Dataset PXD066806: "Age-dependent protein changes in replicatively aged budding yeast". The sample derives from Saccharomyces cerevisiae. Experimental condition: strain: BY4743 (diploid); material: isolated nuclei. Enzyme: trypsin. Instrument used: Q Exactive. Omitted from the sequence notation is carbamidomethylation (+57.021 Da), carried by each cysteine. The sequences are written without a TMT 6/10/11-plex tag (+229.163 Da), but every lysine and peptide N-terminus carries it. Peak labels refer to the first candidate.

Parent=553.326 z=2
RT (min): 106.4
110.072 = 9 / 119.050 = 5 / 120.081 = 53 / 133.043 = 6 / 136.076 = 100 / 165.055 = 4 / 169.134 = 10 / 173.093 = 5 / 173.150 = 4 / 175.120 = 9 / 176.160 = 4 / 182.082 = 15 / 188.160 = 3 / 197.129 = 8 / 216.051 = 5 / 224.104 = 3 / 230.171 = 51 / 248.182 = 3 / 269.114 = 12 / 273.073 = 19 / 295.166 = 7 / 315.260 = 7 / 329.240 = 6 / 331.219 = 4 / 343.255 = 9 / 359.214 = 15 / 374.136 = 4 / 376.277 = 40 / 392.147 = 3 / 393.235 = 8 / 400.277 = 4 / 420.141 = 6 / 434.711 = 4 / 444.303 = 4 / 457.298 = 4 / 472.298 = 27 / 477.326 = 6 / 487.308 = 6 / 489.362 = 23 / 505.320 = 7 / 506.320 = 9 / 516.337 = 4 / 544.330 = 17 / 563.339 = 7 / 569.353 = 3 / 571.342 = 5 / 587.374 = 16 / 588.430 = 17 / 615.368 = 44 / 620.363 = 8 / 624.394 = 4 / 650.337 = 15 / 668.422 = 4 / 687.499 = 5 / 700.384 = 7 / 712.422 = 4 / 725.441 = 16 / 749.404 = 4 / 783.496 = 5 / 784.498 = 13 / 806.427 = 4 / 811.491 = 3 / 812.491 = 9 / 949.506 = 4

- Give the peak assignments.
  y2 +YL (295.166) | b1 +I (343.255) | b2 +G (400.277) | b3 +S (487.308) | b4 +G (544.330) | b5 +A (615.368) | b6 +P (712.422) | b7 +V (811.491) | a1 (315.260) | a4 (516.337) | a5 (587.374) | a7 (783.496) | Imm-Y (136.076) | tag ion (230.171)

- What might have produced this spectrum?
  1. IGSGAPVYL [99%]

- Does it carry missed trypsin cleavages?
  No missed sites.

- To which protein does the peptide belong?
  Histone H2A.1 (HTA1, P04911), residues 45 to 53 (shared; other genes: 1).